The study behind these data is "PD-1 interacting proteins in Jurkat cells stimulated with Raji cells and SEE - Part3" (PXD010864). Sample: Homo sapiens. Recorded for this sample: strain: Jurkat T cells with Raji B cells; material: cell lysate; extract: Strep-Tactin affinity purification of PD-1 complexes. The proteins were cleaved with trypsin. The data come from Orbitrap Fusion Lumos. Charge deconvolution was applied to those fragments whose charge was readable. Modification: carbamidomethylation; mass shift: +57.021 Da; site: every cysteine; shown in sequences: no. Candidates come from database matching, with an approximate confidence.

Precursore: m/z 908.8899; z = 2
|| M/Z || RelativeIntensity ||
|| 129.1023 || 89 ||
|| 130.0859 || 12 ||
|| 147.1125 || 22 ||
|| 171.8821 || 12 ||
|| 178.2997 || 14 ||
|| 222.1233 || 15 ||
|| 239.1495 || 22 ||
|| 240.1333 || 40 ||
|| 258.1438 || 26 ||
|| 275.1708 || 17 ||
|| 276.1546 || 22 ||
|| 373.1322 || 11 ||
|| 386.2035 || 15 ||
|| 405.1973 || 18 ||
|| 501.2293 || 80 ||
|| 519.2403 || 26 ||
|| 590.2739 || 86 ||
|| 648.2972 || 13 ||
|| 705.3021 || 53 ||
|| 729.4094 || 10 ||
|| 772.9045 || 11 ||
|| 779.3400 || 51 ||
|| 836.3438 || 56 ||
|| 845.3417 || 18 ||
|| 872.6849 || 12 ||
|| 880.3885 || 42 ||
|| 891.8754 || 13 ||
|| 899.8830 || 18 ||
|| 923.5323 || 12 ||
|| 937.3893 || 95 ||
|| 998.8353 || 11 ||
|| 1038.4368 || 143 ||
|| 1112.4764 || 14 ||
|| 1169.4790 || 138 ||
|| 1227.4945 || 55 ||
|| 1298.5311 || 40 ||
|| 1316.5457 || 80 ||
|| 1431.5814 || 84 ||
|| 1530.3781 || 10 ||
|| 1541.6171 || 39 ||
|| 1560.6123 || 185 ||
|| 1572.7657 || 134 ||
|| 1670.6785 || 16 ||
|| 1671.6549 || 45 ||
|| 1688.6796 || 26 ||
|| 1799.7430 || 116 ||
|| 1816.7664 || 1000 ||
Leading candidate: KQEDFMTTMDANEEK 0.99
Mods: none
Chemical formula: C74H117N19O30S2
Precursor mass error: -0.1 ppm
Matched intensity: 87%
Backbone bonds with an ion: 14 of 14
Protein: Spectrin beta chain, non-erythrocytic 1 (SPTBN1, Q01082)
Organism: Homo sapiens
Residues whose order the peaks leave open: none
Ion assignments:
mz,ion
129.1023,y1-H2O
130.0859,y1-NH3
147.1125,y1
239.1495,b2-H2O
240.1333,b2-NH3
258.1438,y2-H2O
276.1546,y2
373.1322,internal-QED
386.2035,b3
405.1973,y3
501.2293,b4
519.2403,y4
590.2739,y5
648.2972,b5
705.3021,y6
779.3400,b6
836.3438,y7
880.3885,b7
899.8830,precursor-H2O(2+)
937.3893,y8
1038.4368,y9
1112.4764,b9
1169.4790,y10
1227.4945,b10
1298.5311,b11
1316.5457,y11
1431.5814,y12
1541.6171,b13
1560.6123,y13
1670.6785,b14
1671.6549,y14-NH3
1688.6796,y14
1816.7664,precursor